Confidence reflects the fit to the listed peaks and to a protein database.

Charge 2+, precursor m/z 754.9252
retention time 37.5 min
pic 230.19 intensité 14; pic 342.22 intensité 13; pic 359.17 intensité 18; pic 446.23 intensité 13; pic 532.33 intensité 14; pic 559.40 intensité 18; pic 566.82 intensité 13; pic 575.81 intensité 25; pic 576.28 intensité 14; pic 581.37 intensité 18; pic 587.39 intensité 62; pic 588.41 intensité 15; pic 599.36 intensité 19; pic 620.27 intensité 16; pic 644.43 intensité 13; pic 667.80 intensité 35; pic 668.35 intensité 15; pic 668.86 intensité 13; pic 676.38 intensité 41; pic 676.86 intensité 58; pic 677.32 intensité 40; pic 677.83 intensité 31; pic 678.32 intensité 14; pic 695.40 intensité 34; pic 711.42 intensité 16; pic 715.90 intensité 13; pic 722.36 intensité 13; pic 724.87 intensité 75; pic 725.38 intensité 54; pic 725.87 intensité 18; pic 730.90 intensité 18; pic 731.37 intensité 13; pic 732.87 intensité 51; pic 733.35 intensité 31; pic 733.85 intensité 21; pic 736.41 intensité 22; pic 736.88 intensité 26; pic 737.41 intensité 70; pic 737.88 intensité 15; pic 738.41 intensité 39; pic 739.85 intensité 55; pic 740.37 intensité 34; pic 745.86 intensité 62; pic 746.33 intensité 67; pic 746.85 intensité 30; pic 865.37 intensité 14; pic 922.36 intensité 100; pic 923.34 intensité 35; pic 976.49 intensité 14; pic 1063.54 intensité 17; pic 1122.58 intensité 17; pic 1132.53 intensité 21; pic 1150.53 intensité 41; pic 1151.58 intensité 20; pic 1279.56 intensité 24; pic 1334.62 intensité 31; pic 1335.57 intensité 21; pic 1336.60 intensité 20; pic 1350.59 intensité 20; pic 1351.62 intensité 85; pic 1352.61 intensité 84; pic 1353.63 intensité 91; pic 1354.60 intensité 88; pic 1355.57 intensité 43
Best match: [TMT6plex]-K[TMT6plex]GGSTSSSPSR
Conf.: 0.99
Alternative assignments: n/a
Formula: C56[13C]8H111N17[15N]2O22
Mass error: -0.1 ppm
Cleavages seen: 7 of 10
Protein's organism: Homo sapiens
Matched peaks: 359.17 = y3; 446.23 = y4; 620.27 = y6; 865.37 = y9; 922.36 = y10; 587.39 = b1; 644.43 = b2; 976.49 = b6; 1063.54 = b7; 532.33 = b7++; 1150.53 = b8; 575.81 = b8++; 1334.62 = b10; 667.80 = b10++; 1132.53 = b8-H2O; 559.40 = a1; 1122.58 = a8; 745.86 = p-H2O++; 588.41 = b1 M+1; 923.34 = y10 M+1; 1151.58 = b8 M+1; 1335.57 = b10 M+1

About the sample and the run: The study's record names Homo sapiens and Bos taurus. Experimental condition: strain: HEK293T; material: cultured cells; extract: tryptic peptides, high-pH reversed-phase fraction; fraction: 14. Digestion was done with trypsin. MS instrument: Orbitrap Fusion Lumos | fragmentation: CID. MS2 resolution: low (0.5 m/z tolerance).